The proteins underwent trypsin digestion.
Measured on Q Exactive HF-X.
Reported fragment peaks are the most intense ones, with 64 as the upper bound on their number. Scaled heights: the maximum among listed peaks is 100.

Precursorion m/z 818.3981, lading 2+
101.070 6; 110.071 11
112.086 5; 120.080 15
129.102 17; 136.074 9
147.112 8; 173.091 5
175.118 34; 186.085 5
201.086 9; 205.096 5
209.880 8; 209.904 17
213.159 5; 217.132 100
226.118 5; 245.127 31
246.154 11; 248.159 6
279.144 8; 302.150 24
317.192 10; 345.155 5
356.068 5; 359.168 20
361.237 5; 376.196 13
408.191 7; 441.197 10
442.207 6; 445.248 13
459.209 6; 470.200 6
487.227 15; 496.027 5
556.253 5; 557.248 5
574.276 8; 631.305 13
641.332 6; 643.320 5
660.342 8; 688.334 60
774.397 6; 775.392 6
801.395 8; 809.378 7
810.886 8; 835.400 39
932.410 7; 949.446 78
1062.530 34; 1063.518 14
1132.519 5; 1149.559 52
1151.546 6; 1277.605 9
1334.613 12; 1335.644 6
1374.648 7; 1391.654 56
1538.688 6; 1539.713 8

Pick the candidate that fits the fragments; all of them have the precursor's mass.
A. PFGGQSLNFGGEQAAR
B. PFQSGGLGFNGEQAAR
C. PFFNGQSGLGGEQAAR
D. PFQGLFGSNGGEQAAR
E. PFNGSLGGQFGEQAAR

A; PFGGQSLNFGGEQAAR.

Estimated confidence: high
What each peak is: 175.12 y1 +R | 246.15 y2 +A | 317.19 y3 +A | 445.25 y4 +Q | 631.31 y6 +GE | 688.33 y7 +G | 835.40 y8 +F | 949.45 y9 +N | 1062.53 y10 +L | 1149.56 y11 +S | 1277.61 y12 +Q | 1391.65 y14 +GG | 245.13 b2 +PF | 302.15 b3 +G | 359.17 b4 +G | 487.23 b5 +Q | 801.40 b8 +SLN | 932.41 y9-NH3 | 1132.52 y11-NH3 | 1374.65 y14-NH3 | 470.20 b5-NH3 | 556.25 b6-H2O | 217.13 a2 | 809.38 p-H2O++ | 186.09 int GQ | 205.10 int FG | 101.07 immonium Q | 112.09 immonium R-NH3 | 120.08 immonium F